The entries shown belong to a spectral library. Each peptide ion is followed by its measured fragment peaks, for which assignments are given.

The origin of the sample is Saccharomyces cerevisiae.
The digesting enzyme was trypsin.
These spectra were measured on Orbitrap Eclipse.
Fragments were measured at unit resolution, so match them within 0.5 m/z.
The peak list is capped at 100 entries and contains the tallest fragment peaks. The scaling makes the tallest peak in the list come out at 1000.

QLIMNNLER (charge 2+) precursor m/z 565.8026
ion 175.11: 24 y1
ion 214.05: 27 a2
ion 242.06: 36 b2
ion 260.06: 18
ion 279.05: 30
ion 288.12: 39
ion 304.04: 34 y2
ion 310.20: 28
ion 338.18: 89 b3-NH3
ion 339.16: 15
ion 355.22: 49 b3
ion 356.28: 14 b3 M+1
ion 388.63: 32 y6++
ion 389.10: 17
ion 393.17: 50
ion 417.13: 38 y3
ion 436.52: 22
ion 445.11: 84 y7++
ion 445.63: 33
ion 464.24: 22
ion 469.18: 53 b4-NH3
ion 502.72: 82
ion 531.19: 109 y4
ion 548.03: 127
ion 548.64: 124
ion 549.20: 110
ion 556.13: 98
ion 556.69: 981 precursor-H2O++
ion 557.26: 1000
ion 614.24: 16
ion 628.24: 20 y5-NH3
ion 645.26: 228 y5
ion 646.33: 68 y5 M+1
ion 654.15: 15
ion 654.66: 23
ion 655.25: 30
ion 697.28: 29 b6-NH3
ion 712.79: 20
ion 715.19: 30
ion 724.28: 40
ion 724.78: 41
ion 733.22: 23
ion 759.27: 24 y6-NH3
ion 775.27: 21
ion 776.30: 263 y6
ion 777.26: 84 y6 M+1
ion 791.33: 21
ion 804.41: 22
ion 810.32: 57 b7-NH3
ion 844.26: 113
ion 845.17: 24
ion 889.39: 138 y7
ion 890.35: 59 y7 M+1
ion 917.38: 26
ion 922.34: 16
ion 939.33: 20
ion 940.32: 19
ion 983.28: 11
Confidence: 99%

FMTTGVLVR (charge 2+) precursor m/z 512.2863
ion 158.05: 11
ion 175.12: 20 y1
ion 203.09: 116
ion 204.14: 10
ion 251.13: 190 a2
ion 252.03: 30
ion 274.19: 37 y2
ion 279.14: 149 b2
ion 280.10: 29
ion 302.62: 114
ion 303.19: 59
ion 360.19: 29
ion 364.24: 41
ion 364.81: 17
ion 373.21: 17
ion 380.20: 68 b3
ion 381.23: 13 b3 M+1
ion 387.31: 70 y3
ion 388.18: 17 y3 M+1
ion 438.73: 15
ion 445.21: 16
ion 463.26: 55 b4-H2O
ion 475.40: 67
ion 481.36: 69 b4
ion 494.26: 236
ion 494.97: 110
ion 496.56: 61
ion 503.30: 1000 precursor-H2O++
ion 503.82: 656
ion 543.43: 97 y5
ion 544.36: 34 y5 M+1
ion 562.75: 14
ion 563.23: 17
ion 581.52: 15
ion 604.28: 22
ion 619.22: 21
ion 637.34: 52 b6
ion 638.36: 34
ion 639.39: 13
ion 644.41: 123 y6
ion 645.44: 38 y6 M+1
ion 712.34: 32
ion 712.82: 36
ion 721.42: 116
ion 721.89: 87
ion 722.42: 57
ion 745.50: 722 y7
ion 746.53: 268 y7 M+1
ion 750.43: 34 b7
ion 831.49: 18 b8-H2O
ion 849.54: 40 b8
ion 850.47: 15 b8 M+1
ion 876.57: 18
Confidence: 99%

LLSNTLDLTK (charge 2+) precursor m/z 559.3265
ion 185.10: 14
ion 199.14: 101 a2
ion 225.13: 21
ion 226.16: 14
ion 227.10: 172 b2
ion 228.01: 16
ion 242.05: 32
ion 243.13: 11
ion 245.11: 11
ion 248.03: 13
ion 288.12: 17
ion 289.02: 16
ion 314.27: 29 b3
ion 315.10: 13
ion 361.13: 23 y3
ion 363.05: 16
ion 364.02: 13
ion 385.80: 16
ion 446.22: 47 y8++
ion 473.72: 166
ion 527.07: 106
ion 540.96: 680
ion 541.86: 891
ion 547.50: 130
ion 549.62: 159
ion 549.98: 126
ion 550.30: 729 precursor-H2O++
ion 550.90: 724
ion 605.88: 44
ion 621.14: 31
ion 631.18: 32
ion 654.15: 29
ion 670.28: 38
ion 690.25: 39 y6
ion 691.26: 31
ion 716.67: 49
ion 717.64: 52
ion 718.27: 39
ion 720.36: 31
ion 752.22: 52
ion 752.70: 61
ion 753.25: 30
ion 777.73: 22
ion 778.39: 50
ion 804.42: 63 y7
ion 805.31: 22 y7 M+1
ion 820.83: 25
ion 829.22: 29
ion 873.31: 46 y8-H2O
ion 874.43: 32
ion 877.37: 323
ion 878.36: 25
ion 891.40: 1000 y8
ion 892.48: 500 y8 M+1
ion 904.32: 30
ion 946.30: 25
ion 946.66: 13
ion 953.38: 17
ion 954.36: 17
ion 956.37: 14
ion 971.40: 41 b9
ion 1004.39: 33 y9
ion 1005.61: 18
ion 1016.42: 12
Confidence: 99%

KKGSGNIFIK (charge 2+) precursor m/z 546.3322
ion 175.11: 12
ion 198.09: 11
ion 215.99: 18
ion 218.13: 19
ion 231.23: 14
ion 233.11: 14
ion 240.13: 18
ion 242.09: 11
ion 243.15: 18
ion 244.18: 13
ion 257.15: 45 b2
ion 260.17: 31 y2
ion 286.14: 19
ion 318.42: 14
ion 329.08: 18
ion 329.86: 22
ion 331.21: 17
ion 347.19: 30
ion 379.40: 23
ion 400.29: 46
ion 402.87: 33
ion 417.36: 49
ion 447.94: 115
ion 482.33: 416 y9++
ion 482.82: 166
ion 497.21: 287
ion 497.67: 314
ion 528.11: 1000
ion 529.03: 703
ion 536.74: 374
ion 537.34: 805 precursor-H2O++
ion 537.92: 363
ion 605.32: 13
ion 633.15: 20
ion 643.24: 52
ion 645.60: 20
ion 646.37: 22
ion 685.34: 26 b7
ion 686.47: 29
ion 691.44: 22 y6
ion 704.33: 22
ion 711.91: 71
ion 712.39: 39
ion 744.35: 40
ion 745.36: 53
ion 755.02: 21
ion 761.42: 22 y7-NH3
ion 778.45: 22 y7
ion 817.44: 27 y8-H2O
ion 832.50: 50 b8
ion 835.46: 379 y8
ion 836.37: 149 y8 M+1
ion 849.46: 25
ion 862.35: 61
ion 873.34: 36
ion 874.22: 31
ion 921.37: 13
ion 936.72: 11
ion 944.74: 14
ion 945.65: 166 b9
ion 946.60: 91 b9 M+1
ion 963.57: 194 y9
ion 964.54: 85 y9 M+1
Confidence: 99%

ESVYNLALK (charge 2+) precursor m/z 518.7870
ion 147.05: 12 y1
ion 185.02: 14
ion 213.08: 17
ion 217.13: 12
ion 252.05: 23
ion 258.11: 28
ion 260.15: 52 y2
ion 280.01: 31
ion 280.99: 79
ion 298.08: 26 b3-H2O
ion 299.07: 29 b3-NH3
ion 331.25: 76 y3
ion 336.71: 46
ion 337.09: 18
ion 363.10: 14
ion 372.15: 14
ion 410.75: 49 y7++
ion 411.19: 24
ion 432.82: 67
ion 444.28: 102 y4
ion 461.11: 125 b4-H2O
ion 500.15: 157
ion 500.74: 329
ion 501.26: 379
ion 503.08: 151
ion 508.35: 110
ion 509.67: 1000 precursor-H2O++
ion 510.27: 562
ion 558.36: 177 y5
ion 559.32: 48 y5 M+1
ion 571.15: 24
ion 575.22: 86 b5-H2O
ion 576.18: 33
ion 634.08: 20
ion 649.18: 27
ion 670.72: 112
ion 671.29: 83
ion 671.83: 52
ion 672.39: 45
ion 688.27: 89 b6-H2O
ion 689.25: 48
ion 721.37: 183 y6
ion 722.37: 73 y6 M+1
ion 750.29: 63
ion 751.36: 44
ion 752.21: 13
ion 759.33: 103 b7-H2O
ion 760.27: 46
ion 820.44: 38 y7
ion 821.33: 23 y7 M+1
ion 872.41: 140 b8-H2O
ion 873.34: 71
ion 873.82: 11
ion 890.52: 12
ion 895.33: 11
Confidence: 99%

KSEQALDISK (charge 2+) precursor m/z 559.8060
ion 173.24: 11
ion 175.19: 35
ion 185.12: 12
ion 187.11: 24
ion 200.90: 14
ion 209.17: 16
ion 210.06: 19
ion 215.13: 12
ion 220.10: 56
ion 227.21: 32
ion 228.14: 17
ion 230.04: 14
ion 234.03: 20 y2
ion 235.01: 49
ion 235.95: 42
ion 237.05: 121
ion 238.14: 50
ion 240.02: 15
ion 244.09: 19
ion 245.10: 16
ion 246.23: 16
ion 253.13: 39
ion 300.17: 128
ion 322.09: 75
ion 331.23: 74
ion 340.08: 75
ion 341.05: 66
ion 342.10: 70
ion 347.12: 94 y3
ion 373.23: 73
ion 391.14: 82
ion 392.14: 94
ion 409.21: 62
ion 410.16: 87
ion 428.17: 136
ion 446.13: 166
ion 446.55: 103
ion 493.17: 193
ion 510.08: 812
ion 510.58: 587
ion 511.18: 740
ion 541.25: 756
ion 541.80: 608
ion 542.34: 1000
ion 550.74: 658
ion 551.29: 788 precursor-H2O++
ion 609.07: 29
ion 657.17: 31
ion 665.50: 34
ion 679.66: 44
ion 682.35: 34
ion 685.13: 37
ion 693.66: 42
ion 710.34: 41
ion 734.39: 55
ion 735.32: 36
ion 754.34: 39 b7-H2O
ion 772.46: 115 b7
ion 773.31: 57 b7 M+1
ion 774.33: 44
ion 805.37: 16
ion 819.31: 37
ion 831.41: 17
ion 874.34: 21
ion 880.45: 135
ion 881.42: 301
ion 882.45: 132
ion 882.97: 21
ion 885.41: 55
ion 901.27: 23
ion 903.64: 27
ion 971.64: 22
ion 972.33: 21
ion 972.70: 58
ion 973.45: 63 y9-NH3
ion 981.29: 17
ion 989.50: 27
ion 990.53: 115 y9
ion 991.55: 49 y9 M+1
Confidence: 98%